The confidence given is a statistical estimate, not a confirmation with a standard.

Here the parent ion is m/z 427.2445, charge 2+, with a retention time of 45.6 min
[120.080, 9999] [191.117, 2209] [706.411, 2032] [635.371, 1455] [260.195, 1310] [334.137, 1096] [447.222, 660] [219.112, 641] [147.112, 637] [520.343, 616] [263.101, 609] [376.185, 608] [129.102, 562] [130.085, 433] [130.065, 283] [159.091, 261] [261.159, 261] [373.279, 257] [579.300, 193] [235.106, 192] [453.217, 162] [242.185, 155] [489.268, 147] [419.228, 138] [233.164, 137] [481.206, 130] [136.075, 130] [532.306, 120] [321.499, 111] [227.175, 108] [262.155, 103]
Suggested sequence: FADFILK (very high)
PTMs: none; Calculated mass: 852.4745 Da; Precursor mass error: -0.1 ppm; Explained intensity: 94%; Cleavages seen: 6 of 6; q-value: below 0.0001; Protein's organism: Caenorhabditis elegans
Annotation: 120.080 (imm F), 129.102 (y1-H2O), 130.085 (y1-NH3), 147.112 (y1), 191.117 (a2), 219.112 (b2), 227.175 (int. IL), 233.164 (int. FI-CO), 235.106 (int. DF-CO), 242.185 (y2-H2O), 260.195 (y2), 261.159 (int. FI), 263.101 (int. DF), 334.137 (b3), 373.279 (y3), 376.185 (int. DFI), 447.222 (int. ADFI), 481.206 (b4), 489.268 (int. DFIL), 520.343 (y4), 635.371 (y5), 706.411 (y6)

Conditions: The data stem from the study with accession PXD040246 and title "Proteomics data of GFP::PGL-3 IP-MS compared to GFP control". Organism: Caenorhabditis elegans. Immunoprecipitation-mass spectrometry was used to identify protein components of PGL granules in heat-stressed Caenorhabditis elegans embryos. GFP::PGL-3 was pulled down with GFP-Trap beads from extracts of embryos grown at 26 °C and compared with a GFP-only control pull-down. Recorded for this sample: material: embryos; treatment: heat stress (26 °C); extract: GFP-Trap immunoprecipitation. Cleavage enzyme: trypsin. Note that the data were acquired on Orbitrap Exploris 480 with HCD fragmentation.